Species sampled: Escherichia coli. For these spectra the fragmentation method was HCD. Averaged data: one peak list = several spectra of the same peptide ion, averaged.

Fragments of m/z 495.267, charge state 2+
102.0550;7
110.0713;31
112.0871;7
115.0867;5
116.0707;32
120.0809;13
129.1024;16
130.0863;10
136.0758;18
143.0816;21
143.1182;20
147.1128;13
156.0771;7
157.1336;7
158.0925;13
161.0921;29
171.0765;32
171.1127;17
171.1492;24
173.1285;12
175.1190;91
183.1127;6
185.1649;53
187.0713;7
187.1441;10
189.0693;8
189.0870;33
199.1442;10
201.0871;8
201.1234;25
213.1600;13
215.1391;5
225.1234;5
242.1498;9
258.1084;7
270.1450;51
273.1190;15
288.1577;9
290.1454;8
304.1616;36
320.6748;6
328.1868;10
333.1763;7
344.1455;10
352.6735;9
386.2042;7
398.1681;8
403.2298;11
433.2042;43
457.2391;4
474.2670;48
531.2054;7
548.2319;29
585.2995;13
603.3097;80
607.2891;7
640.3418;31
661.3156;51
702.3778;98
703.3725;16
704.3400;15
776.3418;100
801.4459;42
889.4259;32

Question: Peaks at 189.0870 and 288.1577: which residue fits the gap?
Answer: Difference 99.0707, in line with valine (V) (residue mass 99.0684).

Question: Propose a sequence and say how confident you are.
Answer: STVVEAIDR 99%

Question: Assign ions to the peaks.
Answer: 175.1190 is y1 +R | 290.1454 is y2 +D | 403.2298 is y3 +I | 474.2670 is y4 +A | 603.3097 is y5 +E | 702.3778 is y6 +V | 801.4459 is y7 +V | 189.0870 is b2 +ST | 288.1577 is b3 +V | 158.0925 is y1-NH3 | 273.1190 is y2-NH3 | 386.2042 is y3-NH3 | 457.2391 is y4-NH3 | 585.2995 is y5-H2O | 171.0765 is b2-H2O | 270.1450 is b3-H2O | 161.0921 is a2 | 171.1492 is int. VV-CO | 173.1285 is int. TV-CO | 183.1127 is int. TV-H2O | 199.1442 is int. VV | 201.0871 is int. EA | 201.1234 is int. TV | 328.1868 is int. VVE | 102.0550 is immonium E | 112.0871 is immonium R-NH3 | 703.3725 is y6 isotope

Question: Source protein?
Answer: ATP-dependent 6-phosphofructokinase isozyme 1 (pfkA, P0A796), residues 145 to 153.